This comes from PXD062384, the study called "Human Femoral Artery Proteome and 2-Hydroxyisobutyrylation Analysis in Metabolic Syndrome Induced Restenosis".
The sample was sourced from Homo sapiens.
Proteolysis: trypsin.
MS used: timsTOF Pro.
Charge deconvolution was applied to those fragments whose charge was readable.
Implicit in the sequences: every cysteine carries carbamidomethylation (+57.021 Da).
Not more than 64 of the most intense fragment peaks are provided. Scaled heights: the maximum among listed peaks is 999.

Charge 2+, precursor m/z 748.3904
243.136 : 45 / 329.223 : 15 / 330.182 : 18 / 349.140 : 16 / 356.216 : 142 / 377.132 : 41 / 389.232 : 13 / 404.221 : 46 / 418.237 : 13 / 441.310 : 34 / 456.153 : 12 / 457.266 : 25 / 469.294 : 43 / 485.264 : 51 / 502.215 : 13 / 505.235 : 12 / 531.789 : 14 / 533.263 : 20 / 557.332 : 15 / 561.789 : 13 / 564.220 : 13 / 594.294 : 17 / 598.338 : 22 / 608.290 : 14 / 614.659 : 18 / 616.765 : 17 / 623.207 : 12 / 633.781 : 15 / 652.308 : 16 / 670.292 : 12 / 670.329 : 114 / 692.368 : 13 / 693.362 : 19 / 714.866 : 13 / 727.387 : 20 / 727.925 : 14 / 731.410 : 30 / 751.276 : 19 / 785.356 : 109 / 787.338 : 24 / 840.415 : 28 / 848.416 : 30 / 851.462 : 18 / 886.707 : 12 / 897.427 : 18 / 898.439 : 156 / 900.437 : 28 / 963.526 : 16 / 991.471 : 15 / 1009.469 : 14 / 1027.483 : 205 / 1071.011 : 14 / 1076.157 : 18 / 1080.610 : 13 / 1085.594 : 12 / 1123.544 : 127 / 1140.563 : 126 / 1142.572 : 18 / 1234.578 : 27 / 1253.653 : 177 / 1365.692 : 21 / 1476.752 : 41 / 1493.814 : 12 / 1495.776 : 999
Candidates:
1. LELLELDHEQTR	0.99
PTMs: none
Share of listed intensity explained: 77%
Backbone bonds with an ion: 8 of 11
From protein: Protein bicaudal D homolog 2 (BICD2, Q8TD16)
Protein's organism: Homo sapiens
Residues the ladder does not order: L1-E2, Q10-R12
Fragment ions: 243.136 [b2]; 356.216 [b3]; 404.221 [y3]; 441.310 [a4]; 469.294 [b4]; 485.264 [ELLE internal]; 505.235 [y8-18^2]; 533.263 [y4]; 561.789 [y9-18^2]; 598.338 [b5]; 652.308 [y5-18]; 670.329 [y5]; 785.356 [y6]; 898.439 [y7]; 963.526 [b8]; 1009.469 [y8-18]; 1027.483 [y8]; 1123.544 [y9-17]; 1140.563 [y9]; 1253.653 [y10]; 1365.692 [y11-17]; 1495.776 [precursor]